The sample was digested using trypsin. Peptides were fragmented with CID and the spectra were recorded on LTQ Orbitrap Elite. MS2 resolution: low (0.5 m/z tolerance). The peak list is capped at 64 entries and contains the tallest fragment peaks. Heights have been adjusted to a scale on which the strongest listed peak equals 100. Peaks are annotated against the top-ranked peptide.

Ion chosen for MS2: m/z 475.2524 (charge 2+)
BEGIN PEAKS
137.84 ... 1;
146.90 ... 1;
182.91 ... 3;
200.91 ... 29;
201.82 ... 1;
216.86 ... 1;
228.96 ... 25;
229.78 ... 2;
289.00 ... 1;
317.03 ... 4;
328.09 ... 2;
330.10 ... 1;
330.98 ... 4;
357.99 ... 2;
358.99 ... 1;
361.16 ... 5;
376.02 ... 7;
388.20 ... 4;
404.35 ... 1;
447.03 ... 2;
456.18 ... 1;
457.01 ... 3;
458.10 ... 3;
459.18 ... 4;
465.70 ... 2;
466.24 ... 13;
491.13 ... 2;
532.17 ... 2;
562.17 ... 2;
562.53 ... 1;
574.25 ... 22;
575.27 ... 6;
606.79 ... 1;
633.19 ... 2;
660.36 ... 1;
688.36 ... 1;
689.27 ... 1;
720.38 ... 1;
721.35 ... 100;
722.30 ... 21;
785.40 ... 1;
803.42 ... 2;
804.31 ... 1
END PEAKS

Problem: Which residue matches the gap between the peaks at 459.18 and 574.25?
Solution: The observed gap, 115.07, agrees with the residue mass of aspartate (D), 115.03.

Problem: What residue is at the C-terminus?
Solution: That is lysine (K).

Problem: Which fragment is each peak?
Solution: y3 +GLK (317.03); y4 +A (388.20); y5 +A (459.18); y6 +D (574.25); y7 +F (721.35); y7++ (361.16); b2 +DL (228.96); b3 +F (376.02); b6 +DAA (633.19); b8 +GL (803.42); a2 (200.91); precursor-H2O++ (466.24); y6 isotope (575.27); y7 isotope (722.30); b8 isotope (804.31)

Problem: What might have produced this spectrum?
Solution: DLFDAAGLK, 99%

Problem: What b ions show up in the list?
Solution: b2, b3, b6 and b8.

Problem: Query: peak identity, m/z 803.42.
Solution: m/z 803.42, ion b8, the first 8 residues (DLFDAAGL), charge 1+.

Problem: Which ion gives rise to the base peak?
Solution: m/z 721.35, ion y7, the last 7 residues (FDAAGLK), charge 1+.